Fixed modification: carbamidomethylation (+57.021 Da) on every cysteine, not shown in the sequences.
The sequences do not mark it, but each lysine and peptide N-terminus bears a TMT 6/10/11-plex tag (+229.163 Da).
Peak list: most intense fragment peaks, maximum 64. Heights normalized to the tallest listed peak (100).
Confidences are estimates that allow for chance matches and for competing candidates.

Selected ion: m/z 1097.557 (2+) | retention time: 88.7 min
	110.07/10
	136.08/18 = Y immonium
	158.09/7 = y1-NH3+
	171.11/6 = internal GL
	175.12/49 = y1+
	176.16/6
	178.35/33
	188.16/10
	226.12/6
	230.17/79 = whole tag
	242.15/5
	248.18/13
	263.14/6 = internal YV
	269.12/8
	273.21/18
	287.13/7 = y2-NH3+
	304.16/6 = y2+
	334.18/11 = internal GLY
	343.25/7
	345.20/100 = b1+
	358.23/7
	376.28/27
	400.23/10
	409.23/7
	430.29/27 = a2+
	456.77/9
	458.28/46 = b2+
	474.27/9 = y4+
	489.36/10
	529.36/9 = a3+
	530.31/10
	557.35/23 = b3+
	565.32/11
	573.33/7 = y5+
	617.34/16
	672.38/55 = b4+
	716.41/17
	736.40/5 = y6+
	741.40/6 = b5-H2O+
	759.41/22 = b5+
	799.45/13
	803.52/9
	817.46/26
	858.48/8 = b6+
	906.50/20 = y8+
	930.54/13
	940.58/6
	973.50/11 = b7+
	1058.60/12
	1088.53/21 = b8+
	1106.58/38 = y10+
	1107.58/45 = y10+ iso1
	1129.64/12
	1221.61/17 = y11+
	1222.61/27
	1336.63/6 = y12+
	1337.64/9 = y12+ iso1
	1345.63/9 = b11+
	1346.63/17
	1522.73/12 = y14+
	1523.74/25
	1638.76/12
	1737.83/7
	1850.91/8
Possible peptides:
1. DLVDSVDDAEGLYVAVER [99%]
Mods: only the fixed ones; Molecular formula: C92[13C]4H153N22[15N]O35; Monoisotopic mass: 2193.1004 Da; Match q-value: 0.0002; Residues whose order the peaks leave open: A9-E10, A15-V16

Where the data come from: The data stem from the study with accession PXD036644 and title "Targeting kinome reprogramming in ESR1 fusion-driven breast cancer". Species in the dataset: Homo sapiens and Mus musculus. Sample conditions: material: patient-derived xenograft tumor; clinical group: ER-positive breast cancer; fraction: 05. Enzymatic digestion was performed using trypsin. Fragmentation: HCD; instrument: LTQ Orbitrap.